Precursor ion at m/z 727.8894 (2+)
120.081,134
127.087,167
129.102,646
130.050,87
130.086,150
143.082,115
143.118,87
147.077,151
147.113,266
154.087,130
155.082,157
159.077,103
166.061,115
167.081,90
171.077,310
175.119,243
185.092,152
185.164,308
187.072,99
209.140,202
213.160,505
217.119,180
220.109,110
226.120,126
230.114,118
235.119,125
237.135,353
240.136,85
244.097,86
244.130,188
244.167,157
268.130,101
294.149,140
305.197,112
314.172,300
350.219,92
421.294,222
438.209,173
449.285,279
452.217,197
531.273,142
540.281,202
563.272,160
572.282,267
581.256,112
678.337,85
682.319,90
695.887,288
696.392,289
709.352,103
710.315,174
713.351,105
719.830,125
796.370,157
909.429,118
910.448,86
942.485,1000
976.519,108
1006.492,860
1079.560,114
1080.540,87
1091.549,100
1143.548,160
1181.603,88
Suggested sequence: VIVHPLNTESAM[Oxidation]K [99%]
PTMs: oxidation on M12
Elemental formula: C63H107N17O20S
Theoretical neutral mass: 1453.7599 Da
Mass error: +3.0 ppm
Intensity explained: 51%
Bonds covered: 9 of 12
Precursor neutral mass: 1453.764 Da
Interpreted peaks: {"147.113": "y1", "294.149": "y2", "452.217": "y4", "581.256": "y5", "682.319": "y6", "909.429": "y8", "1006.492": "y9", "1143.548": "y10", "572.282": "y10^2", "213.160": "b2", "449.285": "b4", "129.102": "y1-18", "130.086": "y1-17", "942.485": "y9-64", "540.281": "y10-64^2", "563.272": "y10-18^2", "185.164": "a2", "421.294": "a4", "695.887": "parent-64^2", "350.219": "internal-IVH", "696.392": "parent-64^2 iso1"}

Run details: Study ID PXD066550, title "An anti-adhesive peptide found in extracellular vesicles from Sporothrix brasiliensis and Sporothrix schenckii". The sample was sourced from Sporothrix sp. The proteins underwent trypsin digestion. Fragmentation: HCD; instrument: Orbitrap Exploris 480.